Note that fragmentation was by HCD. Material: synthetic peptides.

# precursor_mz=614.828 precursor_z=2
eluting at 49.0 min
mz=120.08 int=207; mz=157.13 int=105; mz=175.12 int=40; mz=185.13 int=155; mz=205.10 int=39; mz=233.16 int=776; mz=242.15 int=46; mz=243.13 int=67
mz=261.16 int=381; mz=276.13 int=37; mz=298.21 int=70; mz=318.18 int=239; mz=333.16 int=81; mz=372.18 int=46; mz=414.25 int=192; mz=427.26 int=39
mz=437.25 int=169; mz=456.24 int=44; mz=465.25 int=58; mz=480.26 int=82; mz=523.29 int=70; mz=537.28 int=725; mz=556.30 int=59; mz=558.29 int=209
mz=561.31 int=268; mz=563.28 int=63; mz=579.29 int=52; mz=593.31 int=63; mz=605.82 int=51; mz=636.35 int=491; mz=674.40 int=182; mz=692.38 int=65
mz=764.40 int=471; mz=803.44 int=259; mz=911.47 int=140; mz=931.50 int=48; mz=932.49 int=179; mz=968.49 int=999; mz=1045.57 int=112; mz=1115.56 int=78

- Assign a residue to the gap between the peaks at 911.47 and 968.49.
  The gap is 57.02, which matches glycine (G), residue mass 57.02.

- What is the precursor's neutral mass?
  1227.641 Da = 2 × (m/z − 1.00728).

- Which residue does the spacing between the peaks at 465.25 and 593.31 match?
  Spacing 128.06 -> glutamine (Q), residue mass 128.06.

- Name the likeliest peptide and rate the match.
  1. LFGFQVGGTFR (prob. 99%)

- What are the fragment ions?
  175.12 [y1]; 480.26 [y4]; 537.28 [y5]; 636.35 [y6]; 764.40 [y7]; 911.47 [y8]; 456.24 [y8²⁺]; 968.49 [y9]; 1115.56 [y10]; 558.29 [y10²⁺]; 261.16 [b2]; 318.18 [b3]; 465.25 [b4]; 593.31 [b5]; 692.38 [b6]; 233.16 [a2]; 437.25 [a4]; 605.82 [p-H2O²⁺]; 205.10 [int. FG]; 276.13 [int. FQ]; 333.16 [int. GFQ]; 120.08 [imm F]
Apparently also in the isolation window: AILQEIFPAAR/2 at m/z 614.86, with 185.13 [b2]; 298.21 [b3]; 414.25 [y4]; 561.31 [y5]; 674.40 [y6]; 803.44 [y7]; 931.50 [y8]